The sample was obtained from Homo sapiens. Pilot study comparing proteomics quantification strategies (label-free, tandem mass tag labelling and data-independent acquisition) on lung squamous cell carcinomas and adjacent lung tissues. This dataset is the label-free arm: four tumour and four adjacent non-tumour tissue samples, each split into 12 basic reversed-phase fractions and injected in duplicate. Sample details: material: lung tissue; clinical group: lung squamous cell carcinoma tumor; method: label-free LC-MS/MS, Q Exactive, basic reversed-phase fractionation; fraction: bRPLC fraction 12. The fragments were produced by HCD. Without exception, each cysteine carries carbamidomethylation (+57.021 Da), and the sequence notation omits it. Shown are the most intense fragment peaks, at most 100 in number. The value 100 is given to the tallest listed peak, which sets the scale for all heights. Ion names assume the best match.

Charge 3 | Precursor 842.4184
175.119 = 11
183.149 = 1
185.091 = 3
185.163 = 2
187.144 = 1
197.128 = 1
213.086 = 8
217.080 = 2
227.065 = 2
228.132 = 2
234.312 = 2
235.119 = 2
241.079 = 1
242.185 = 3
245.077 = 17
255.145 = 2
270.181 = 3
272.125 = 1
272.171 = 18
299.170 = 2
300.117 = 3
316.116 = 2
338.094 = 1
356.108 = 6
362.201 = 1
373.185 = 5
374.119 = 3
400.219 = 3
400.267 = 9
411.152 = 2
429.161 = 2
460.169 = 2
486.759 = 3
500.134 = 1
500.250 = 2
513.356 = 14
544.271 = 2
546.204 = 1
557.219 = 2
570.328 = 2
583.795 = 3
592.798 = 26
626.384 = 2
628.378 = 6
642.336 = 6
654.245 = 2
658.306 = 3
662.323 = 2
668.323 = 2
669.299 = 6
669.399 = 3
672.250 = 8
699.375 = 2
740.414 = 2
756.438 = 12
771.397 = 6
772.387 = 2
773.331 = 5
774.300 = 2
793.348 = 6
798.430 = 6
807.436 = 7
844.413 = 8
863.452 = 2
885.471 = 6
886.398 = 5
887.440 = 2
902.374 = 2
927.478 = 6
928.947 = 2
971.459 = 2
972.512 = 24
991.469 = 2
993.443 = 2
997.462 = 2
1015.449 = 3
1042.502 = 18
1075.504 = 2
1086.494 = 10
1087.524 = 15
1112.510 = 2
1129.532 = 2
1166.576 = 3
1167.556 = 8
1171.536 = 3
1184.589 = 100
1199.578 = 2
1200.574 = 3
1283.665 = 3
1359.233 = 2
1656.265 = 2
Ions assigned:
mz,ion
1184.589,y10
592.798,y10++
972.512,y8
1042.502,b9
272.171,y2
245.077,int. ED
1087.524,y9
513.356,y4
756.438,y6
175.119,y1
400.267,y3
213.086,int. PD
672.250,int. PDSEQD
1167.556,y10-NH3
798.430,b7
628.378,y5
356.108,int. EED-H2O
642.336,y11++
885.471,y7
927.478,b8
242.185,a2
1171.536,b10
669.399,b6
400.219,int. KGDV
1166.576,y10-H2O
270.181,b2
486.759,y8++
583.795,y10-H2O++
1283.665,y11
374.119,int. EED
185.091,int. PD-CO
300.117,int. PDS
429.161,int. PDSE
662.323,b12-H2O++
227.065,int. ED-H2O
570.328,b5
460.169,int. DSEQ
255.145,y2-NH3
217.080,int. SE
557.219,int. PDSEQ
316.116,int. DEA
544.271,y9++
197.128,int. VP
272.125,int. GDV
Matches:
  [Carbamyl]-LLKGDVEEDEAVPDSEQDIKPR (0.99)
Modified residues: carbamylation on the N-terminus | Chemical formula: C106H173N29O42 | Monoisotopic mass: 2524.2293 Da | Error: +1.6 ppm | Share of listed intensity explained: 74% | Backbone bonds with an ion: 18 of 21 | Measured neutral mass: 2524.233 Da